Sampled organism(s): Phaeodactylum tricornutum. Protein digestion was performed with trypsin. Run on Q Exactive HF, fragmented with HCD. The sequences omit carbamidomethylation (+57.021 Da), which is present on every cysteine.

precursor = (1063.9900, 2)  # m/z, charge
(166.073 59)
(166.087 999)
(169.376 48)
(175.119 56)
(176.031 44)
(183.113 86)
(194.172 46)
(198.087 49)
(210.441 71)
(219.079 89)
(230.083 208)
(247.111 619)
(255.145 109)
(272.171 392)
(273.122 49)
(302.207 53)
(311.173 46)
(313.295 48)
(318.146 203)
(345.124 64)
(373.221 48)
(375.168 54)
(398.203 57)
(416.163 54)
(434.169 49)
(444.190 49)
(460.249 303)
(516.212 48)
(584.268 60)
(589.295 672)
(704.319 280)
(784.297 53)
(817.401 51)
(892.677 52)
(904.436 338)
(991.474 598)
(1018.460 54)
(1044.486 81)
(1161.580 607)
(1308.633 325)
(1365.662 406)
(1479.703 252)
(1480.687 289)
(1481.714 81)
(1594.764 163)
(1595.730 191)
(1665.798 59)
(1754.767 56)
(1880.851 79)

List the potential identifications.
VM[Oxidation]AGSADNGFVASSIDESTPR, very high

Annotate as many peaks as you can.
m/z 175.119: y1
m/z 272.171: y2
m/z 373.221: y3
m/z 460.249: y4
m/z 589.295: y5
m/z 704.319: y6
m/z 817.401: y7
m/z 904.436: y8
m/z 991.474: y9
m/z 1161.580: y11
m/z 1308.633: y12
m/z 1365.662: y13
m/z 1479.703: y14
m/z 1594.764: y15
m/z 1665.798: y16
m/z 1880.851: y19
m/z 247.111: b2
m/z 318.146: b3
m/z 375.168: b4
m/z 1754.767: b18
m/z 255.145: y2-NH3
m/z 1044.486: y10-H2O
m/z 183.113: b2-CH4SO
m/z 311.173: b4-CH4SO
m/z 398.203: b5-CH4SO
m/z 444.190: b5-H2O
m/z 584.268: b7-CH4SO
m/z 219.079: internal M[Oxidation]A
m/z 434.169: internal DNGF

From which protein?
Uncharacterized protein (PTTT1_LOCUS37578, A0A8J9SBM9), residues 127 to 147.

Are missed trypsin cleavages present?
The peptide contains none.